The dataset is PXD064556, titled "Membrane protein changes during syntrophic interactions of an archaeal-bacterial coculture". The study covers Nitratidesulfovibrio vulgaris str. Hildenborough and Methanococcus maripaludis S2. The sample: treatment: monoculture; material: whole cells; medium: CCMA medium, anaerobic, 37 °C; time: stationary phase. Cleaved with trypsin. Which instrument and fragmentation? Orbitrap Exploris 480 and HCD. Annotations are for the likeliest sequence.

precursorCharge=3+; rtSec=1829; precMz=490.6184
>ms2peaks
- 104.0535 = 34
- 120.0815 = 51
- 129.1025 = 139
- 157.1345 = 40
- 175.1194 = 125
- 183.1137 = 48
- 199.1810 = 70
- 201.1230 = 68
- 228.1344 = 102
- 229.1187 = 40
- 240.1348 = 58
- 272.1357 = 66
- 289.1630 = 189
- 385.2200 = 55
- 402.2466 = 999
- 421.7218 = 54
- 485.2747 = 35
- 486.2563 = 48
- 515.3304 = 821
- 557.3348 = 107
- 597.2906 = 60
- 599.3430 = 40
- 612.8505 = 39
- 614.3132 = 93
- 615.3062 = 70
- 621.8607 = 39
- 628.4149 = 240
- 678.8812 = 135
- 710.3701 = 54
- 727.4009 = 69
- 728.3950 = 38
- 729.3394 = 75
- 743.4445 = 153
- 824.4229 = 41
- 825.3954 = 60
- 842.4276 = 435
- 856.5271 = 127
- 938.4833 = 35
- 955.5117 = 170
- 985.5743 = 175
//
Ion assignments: y3 = 402.2466, y4 = 515.3304, b7 = 842.4276, y5 = 628.4149, y2 = 289.1630, y8 = 985.5743, b8 = 955.5117, y6 = 743.4445, y11 2+ = 678.8812, y7 = 856.5271, y1 = 175.1194, y9 2+ = 557.3348, b2 = 228.1344, b5 = 614.3132, b6 = 727.4009, int(LD-CO) = 201.1230, y2-NH3 = 272.1357, b7-NH3 = 825.3954, b5-NH3 = 597.2906, y3-NH3 = 385.2200, b6-NH3 = 710.3701, b7 2+ = 421.7218, int(KELD) = 486.2563, b7-H2O = 824.4229, int(LD) = 229.1187, y10 2+ = 621.8607, y10-H2O 2+ = 612.8505, b8-NH3 = 938.4833, b4 = 485.2747
ID: LNEKELDIILNR
Confidence in the match: almost certain, 99%
Elemental formula: C64H112N18O21
Backbone bonds with an ion: 11 of 11
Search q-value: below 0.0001
Protein's organism: Methanococcus maripaludis
Order taken from the database: none